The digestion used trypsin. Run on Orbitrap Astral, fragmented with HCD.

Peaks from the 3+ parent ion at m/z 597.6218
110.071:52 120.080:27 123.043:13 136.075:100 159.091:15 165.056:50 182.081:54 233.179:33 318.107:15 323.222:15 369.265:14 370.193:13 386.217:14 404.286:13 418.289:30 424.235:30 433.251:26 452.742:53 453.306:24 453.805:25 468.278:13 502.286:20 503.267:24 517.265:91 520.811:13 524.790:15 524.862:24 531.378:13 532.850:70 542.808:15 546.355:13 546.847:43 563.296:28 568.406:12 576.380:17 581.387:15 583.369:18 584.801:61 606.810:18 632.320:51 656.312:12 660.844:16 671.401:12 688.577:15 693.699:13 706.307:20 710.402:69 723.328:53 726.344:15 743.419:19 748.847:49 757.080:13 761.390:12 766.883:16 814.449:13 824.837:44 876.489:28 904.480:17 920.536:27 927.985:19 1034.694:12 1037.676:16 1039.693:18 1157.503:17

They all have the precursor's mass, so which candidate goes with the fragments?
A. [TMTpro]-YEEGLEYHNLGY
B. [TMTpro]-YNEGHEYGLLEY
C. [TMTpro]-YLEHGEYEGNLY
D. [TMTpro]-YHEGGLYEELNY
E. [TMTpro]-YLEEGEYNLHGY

C ([TMTpro]-YLEHGEYEGNLY).

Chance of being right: 99%
Fragment matches: immonium Y = 136.075; b6++ = 517.265; b3 = 710.402; y1 = 182.081; b5++ = 452.742; immonium H = 110.071; b10++ = 748.847; b4++ = 424.235; a5 = 876.489; b5 = 904.480; b1 = 468.278